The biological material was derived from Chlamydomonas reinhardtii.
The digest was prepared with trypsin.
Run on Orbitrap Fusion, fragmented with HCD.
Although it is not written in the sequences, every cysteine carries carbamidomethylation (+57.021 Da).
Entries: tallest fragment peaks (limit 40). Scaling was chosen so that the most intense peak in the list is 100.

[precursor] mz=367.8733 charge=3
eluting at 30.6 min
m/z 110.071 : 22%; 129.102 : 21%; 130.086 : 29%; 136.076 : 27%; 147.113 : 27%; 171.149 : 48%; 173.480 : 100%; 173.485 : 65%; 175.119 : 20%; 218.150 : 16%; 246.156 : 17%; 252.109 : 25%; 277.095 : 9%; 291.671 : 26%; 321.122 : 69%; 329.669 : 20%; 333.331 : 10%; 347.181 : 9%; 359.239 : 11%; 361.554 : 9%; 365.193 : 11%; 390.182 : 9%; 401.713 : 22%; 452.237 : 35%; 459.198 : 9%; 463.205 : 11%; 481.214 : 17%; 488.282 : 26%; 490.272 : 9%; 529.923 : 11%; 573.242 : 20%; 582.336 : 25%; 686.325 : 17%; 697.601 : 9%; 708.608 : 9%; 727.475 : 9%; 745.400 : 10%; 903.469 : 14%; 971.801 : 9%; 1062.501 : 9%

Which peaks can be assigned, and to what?
110.071 imm(H), 129.102 y1-H2O, 130.086 y1-NH3, 136.076 imm(Y), 147.113 y1, 171.149 a2, 218.150 y2, 291.671 y5^2, 365.193 int HNI, 401.713 y7^2, 452.237 y8^2, 459.198 int TGYH, 582.336 y5, 745.400 y6, 903.469 y8

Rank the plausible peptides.
VVTGYHNIAK
Match confidence: secure, 99%
Runners-up: -

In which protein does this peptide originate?
ATP phosphoribosyltransferase (CHLRE_09g410650v5, A0A2K3DFM2), residues 209 to 218.

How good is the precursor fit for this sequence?
The calculated m/z is 367.8732, so the error is +0.2 ppm.